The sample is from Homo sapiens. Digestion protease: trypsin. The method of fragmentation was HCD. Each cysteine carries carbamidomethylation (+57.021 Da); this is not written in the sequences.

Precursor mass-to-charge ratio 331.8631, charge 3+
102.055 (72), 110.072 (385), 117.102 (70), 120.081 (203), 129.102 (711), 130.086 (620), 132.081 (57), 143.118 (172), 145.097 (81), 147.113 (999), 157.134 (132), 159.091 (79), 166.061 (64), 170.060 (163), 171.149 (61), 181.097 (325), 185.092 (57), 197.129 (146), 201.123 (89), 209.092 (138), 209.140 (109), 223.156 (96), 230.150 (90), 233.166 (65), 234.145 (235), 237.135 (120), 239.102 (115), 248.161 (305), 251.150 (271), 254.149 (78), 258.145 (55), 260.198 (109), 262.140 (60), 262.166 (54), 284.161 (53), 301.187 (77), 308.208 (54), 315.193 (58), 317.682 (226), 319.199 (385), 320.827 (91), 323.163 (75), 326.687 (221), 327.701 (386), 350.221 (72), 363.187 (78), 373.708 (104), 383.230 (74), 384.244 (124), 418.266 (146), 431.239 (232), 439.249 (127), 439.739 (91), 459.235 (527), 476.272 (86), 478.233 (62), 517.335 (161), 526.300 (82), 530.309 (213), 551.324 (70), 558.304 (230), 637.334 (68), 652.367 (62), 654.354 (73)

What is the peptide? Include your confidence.
EPLHVVATK - 99%

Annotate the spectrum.
147.113 y1; 129.102 y1-H2O; 130.086 y1-NH3; 459.235 b4-H2O; 327.701 y6 2+; 110.072 Imm-H; 319.199 y3; 248.161 y2; 251.150 LH internal; 558.304 b5-H2O; 517.335 y5; 418.266 y4; 209.092 b2-H2O; 384.244 y7 2+; 237.135 HV internal; 209.140 HV-CO internal; 223.156 LH-CO internal; 230.150 y2-H2O; 201.123 y4-NH3 2+; 301.187 y3-H2O; 102.055 a1; 350.221 LHV internal

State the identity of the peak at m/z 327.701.
Peak at m/z 327.701, assigned y6 2+: the last 6 residues (HVVATK), charge 2+.

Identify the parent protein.
Protein THEMIS (THEMIS, Q8N1K5), residues 363 to 371.

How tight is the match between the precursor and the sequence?
The mass error is +2.0 ppm, as the calculated m/z is 331.8624.